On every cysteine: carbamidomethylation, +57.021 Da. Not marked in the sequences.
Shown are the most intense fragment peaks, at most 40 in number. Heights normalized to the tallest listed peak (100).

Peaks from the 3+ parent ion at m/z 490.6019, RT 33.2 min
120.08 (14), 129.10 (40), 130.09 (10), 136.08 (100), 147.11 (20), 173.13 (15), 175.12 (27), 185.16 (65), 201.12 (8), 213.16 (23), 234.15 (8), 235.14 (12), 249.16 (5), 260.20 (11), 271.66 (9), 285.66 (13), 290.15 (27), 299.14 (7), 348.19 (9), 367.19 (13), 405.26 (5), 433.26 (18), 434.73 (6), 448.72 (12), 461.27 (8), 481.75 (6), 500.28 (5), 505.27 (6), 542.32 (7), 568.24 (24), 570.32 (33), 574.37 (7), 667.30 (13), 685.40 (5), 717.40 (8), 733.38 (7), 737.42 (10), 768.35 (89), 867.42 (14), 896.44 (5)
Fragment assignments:
147.11,y1
234.15,y2
348.19,y3
461.27,y4
737.42,y6
433.26,b3
570.32,b4
285.66,b4^2+
733.38,b5
367.19,b5^2+
896.44,b6
448.72,b6^2+
505.27,b7^2+
129.10,y1-H2O
130.09,y1-NH3
405.26,a3
542.32,a4
136.08,Y immonium
Candidates:
- RIYHYYILNSK (confidence 99%)
Modifications: none
Formula: C70H104N18O17
Theoretical neutral mass: 1468.7827 Da
Mass error: +0.8 ppm
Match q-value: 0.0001
Protein: tRNA pseudouridine synthase A (truA, H9UAR9)
Position in protein: 109-119
Precursor neutral mass: 1468.784 Da
Residues the ladder does not order: R1-Y3

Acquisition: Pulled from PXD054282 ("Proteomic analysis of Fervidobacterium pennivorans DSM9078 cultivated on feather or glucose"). Species sampled: Fervidobacterium pennivorans DSM 9078. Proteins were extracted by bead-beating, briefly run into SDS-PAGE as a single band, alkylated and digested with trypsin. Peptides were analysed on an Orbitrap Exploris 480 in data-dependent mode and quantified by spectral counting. Recorded for this sample: strain: DSM 9078; genome: CP003260. Digestion: trypsin. Mass spectrometer: Orbitrap Exploris 480.